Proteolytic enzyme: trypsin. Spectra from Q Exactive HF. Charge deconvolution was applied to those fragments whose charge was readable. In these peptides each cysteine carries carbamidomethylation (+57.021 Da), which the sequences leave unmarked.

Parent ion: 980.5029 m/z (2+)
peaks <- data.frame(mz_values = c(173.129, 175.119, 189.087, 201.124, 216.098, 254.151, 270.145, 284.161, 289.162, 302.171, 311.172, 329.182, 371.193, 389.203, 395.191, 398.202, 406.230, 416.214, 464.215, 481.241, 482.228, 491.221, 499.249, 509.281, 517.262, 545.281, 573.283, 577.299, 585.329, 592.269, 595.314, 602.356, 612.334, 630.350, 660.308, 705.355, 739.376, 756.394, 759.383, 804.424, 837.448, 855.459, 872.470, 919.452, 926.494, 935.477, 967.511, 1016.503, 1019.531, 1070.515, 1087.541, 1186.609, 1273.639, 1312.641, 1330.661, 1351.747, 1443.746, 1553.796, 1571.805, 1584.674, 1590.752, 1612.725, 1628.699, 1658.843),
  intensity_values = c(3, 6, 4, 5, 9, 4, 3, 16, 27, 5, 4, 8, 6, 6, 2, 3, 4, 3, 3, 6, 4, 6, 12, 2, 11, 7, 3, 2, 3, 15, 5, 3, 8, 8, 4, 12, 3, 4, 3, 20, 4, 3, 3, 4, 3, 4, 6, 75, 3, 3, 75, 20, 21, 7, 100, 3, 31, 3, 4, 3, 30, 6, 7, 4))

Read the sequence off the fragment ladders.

For precursor m/z 980.5029 and charge 2+: neutral mass 1958.991 Da.

y ladder as read from the C-terminus, with water plus a proton (19.018) as the base:
y1 175.119: +156.101 = R
y2 289.162: +114.043 = N
y4 491.221: +202.059 = tentatively A + M, or D + S, order unknown
y5 592.269: +101.048 = T
y6 705.355: +113.086 = L/I
y7 804.424: +99.069 = V
y8 919.452: +115.028 = D
y9 1016.503: +97.051 = P
y10 1087.541: +71.038 = A
y11 1186.609: +99.068 = V
y12 1273.639: +87.030 = S
y13 1330.661: +57.022 = G
y14 1443.746: +113.085 = L/I
y15 1571.805: +128.059 = Q
y16 1658.843: +87.038 = S
What is left from the last y ion to MH+: 301.16 = a gap (residues unknown)

b ladder from the N-terminus, baseline proton = 1.007:
b2 189.087: +188.080 = tentatively G + M, or S + T, order unknown
b3 302.171: +113.084 = L/I
b4 389.203: +87.032 = S
b5 517.262: +128.059 = Q
b6 630.350: +113.088 = L/I

Putting the steps together: <188.080>LSQLGSVAPDVLT<202.059>NR. This is not a full sequence. Read L as L or I.

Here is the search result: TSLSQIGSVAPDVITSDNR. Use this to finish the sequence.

The gap of 188.080 is TS, calculated 188.080.
The gap of 202.059 is SD, calculated 202.059.
Peptide mass: 1958.991 Da (calculated).

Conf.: 0.99
Matched peaks:
173.129 → SL-CO internal
175.119 → y1
189.087 → b2
201.124 → SL internal
216.098 → SQ internal
284.161 → b3-H2O
289.162 → y2
302.171 → b3
311.172 → LSQ-H2O internal
329.182 → LSQ internal
371.193 → b4-H2O
389.203 → b4
416.214 → SLSQ internal
491.221 → y4
499.249 → b5-H2O
517.262 → b5
592.269 → y5
602.356 → a6
612.334 → b6-H2O
630.350 → b6
705.355 → y6
756.394 → b8-H2O
804.424 → y7
855.459 → b9-H2O
919.452 → y8
926.494 → b10-H2O
1016.503 → y9
1070.515 → y10-NH3
1087.541 → y10
1186.609 → y11
1273.639 → y12
1312.641 → y13-H2O
1330.661 → y13
1443.746 → y14
1553.796 → y15-H2O
1571.805 → y15
1658.843 → y16